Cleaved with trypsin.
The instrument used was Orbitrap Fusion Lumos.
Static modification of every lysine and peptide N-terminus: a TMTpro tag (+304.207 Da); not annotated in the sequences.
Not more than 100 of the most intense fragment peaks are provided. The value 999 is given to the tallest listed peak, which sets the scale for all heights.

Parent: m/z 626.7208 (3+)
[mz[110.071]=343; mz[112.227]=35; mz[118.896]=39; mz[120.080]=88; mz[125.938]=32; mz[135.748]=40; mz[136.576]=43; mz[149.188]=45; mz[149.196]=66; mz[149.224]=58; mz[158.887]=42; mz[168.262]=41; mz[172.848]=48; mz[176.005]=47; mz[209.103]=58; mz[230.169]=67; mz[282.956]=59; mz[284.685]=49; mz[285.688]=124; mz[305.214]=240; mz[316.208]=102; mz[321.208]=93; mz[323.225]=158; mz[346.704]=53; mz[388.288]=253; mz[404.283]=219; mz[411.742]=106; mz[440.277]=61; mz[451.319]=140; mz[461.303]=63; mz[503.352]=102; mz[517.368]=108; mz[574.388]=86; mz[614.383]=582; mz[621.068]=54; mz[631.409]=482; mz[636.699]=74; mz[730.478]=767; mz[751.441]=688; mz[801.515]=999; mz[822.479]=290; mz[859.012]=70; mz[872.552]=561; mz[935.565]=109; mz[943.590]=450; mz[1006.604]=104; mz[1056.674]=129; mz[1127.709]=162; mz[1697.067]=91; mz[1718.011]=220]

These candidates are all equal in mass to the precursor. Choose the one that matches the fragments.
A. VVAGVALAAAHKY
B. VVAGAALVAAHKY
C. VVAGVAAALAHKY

The peptide is VVAGVAAALAHKY (C). b and y ions that find a matching peak: 13 for A, 11 for B and 17 for C.

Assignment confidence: 0.99
What each peak is:
* 801.52 = b6
* 730.48 = b5
* 751.44 = y3
* 614.38 = y2
* 872.55 = b7
* 631.41 = b4
* 943.59 = b8
* 110.07 = imm(H)
* 822.48 = y4
* 305.21 = intact tag
* 404.28 = b1
* 1127.71 = b10
* 1056.67 = b9
* 935.57 = y5
* 411.74 = y4²⁺
* 1006.60 = y6
* 503.35 = b2
* 1697.07 = b12
* 574.39 = b3
* 209.10 = int. AH